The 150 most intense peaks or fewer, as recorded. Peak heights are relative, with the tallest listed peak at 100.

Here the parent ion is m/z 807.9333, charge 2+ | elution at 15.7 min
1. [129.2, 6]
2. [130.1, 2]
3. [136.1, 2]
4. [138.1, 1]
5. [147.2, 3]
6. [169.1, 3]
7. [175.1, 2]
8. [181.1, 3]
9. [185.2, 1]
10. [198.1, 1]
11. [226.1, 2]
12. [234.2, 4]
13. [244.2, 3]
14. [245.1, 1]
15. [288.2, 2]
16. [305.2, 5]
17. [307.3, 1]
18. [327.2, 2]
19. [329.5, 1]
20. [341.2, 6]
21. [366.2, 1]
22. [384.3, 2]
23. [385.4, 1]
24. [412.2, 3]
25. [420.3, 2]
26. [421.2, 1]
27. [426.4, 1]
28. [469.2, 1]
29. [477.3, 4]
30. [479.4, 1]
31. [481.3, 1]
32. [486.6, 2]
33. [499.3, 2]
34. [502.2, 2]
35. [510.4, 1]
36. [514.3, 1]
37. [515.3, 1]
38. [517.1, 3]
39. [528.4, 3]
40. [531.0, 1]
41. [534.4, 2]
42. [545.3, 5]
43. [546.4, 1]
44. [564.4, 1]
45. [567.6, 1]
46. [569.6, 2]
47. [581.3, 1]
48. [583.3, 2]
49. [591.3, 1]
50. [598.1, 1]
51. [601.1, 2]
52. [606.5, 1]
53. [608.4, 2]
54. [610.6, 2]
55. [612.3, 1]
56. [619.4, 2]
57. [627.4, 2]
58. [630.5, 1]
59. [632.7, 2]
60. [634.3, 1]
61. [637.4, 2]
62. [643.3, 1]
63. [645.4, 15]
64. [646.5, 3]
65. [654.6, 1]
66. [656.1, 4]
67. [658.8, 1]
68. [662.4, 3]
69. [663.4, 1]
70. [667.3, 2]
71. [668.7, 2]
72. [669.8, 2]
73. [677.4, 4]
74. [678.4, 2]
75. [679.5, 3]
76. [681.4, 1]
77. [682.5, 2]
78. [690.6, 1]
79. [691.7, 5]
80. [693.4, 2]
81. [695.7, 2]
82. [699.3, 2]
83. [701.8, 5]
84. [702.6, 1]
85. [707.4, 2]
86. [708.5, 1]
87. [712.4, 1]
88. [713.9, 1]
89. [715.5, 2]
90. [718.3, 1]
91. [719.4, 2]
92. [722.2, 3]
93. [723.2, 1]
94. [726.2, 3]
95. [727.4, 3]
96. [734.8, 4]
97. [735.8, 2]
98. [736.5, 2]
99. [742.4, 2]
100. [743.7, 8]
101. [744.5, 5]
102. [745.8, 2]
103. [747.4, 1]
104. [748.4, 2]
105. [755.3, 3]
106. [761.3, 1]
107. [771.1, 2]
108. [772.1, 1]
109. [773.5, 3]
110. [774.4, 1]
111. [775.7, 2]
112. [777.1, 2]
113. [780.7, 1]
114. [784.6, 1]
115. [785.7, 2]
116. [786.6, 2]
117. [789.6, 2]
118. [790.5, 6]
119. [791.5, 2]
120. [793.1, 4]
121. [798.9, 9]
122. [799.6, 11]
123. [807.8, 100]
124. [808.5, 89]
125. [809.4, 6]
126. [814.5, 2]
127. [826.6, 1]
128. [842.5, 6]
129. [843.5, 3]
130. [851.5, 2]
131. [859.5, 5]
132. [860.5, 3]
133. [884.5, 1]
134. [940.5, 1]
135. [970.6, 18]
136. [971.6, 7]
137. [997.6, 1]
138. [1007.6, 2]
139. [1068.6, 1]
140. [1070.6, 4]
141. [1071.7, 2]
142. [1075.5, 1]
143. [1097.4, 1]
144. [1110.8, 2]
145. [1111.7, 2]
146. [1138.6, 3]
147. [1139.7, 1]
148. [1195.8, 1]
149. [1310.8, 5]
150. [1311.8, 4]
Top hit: [+57.0215]-SPFRPTVKPAGDASK (75%); or none of these (25%)
Identified fragments:
147.2 y1 +K
234.2 y2 +S
305.2 y3 +A
420.3 y4 +D
477.3 y5 +G
645.4 y7 +PA
773.5 y8 +K
1070.6 y11 +PTV
545.3 b4
842.5 b7 +PTV
970.6 b8 +K
1138.6 b10 +PA
1195.8 b11 +G
1310.8 b12 +D
129.2 y1-H2O
288.2 y3-NH3
528.4 b4-NH3
715.5 a6
798.9 precursor-H2O++
546.4 b4 13C
646.5 y7 13C
774.4 y8 13C
843.5 b7 13C
971.6 b8 13C
1071.7 y11 13C
1139.7 b10 13C
1311.8 b12 13C

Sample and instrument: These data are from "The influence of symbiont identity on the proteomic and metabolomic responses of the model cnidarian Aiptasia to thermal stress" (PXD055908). Sample origin: Exaiptasia diaphana. Sample details: material: host tissue fraction (symbionts removed). The proteins had been digested by trypsin. Instrument: Orbitrap Fusion Lumos, HCD. Expect fragment mass errors of up to 0.5 m/z.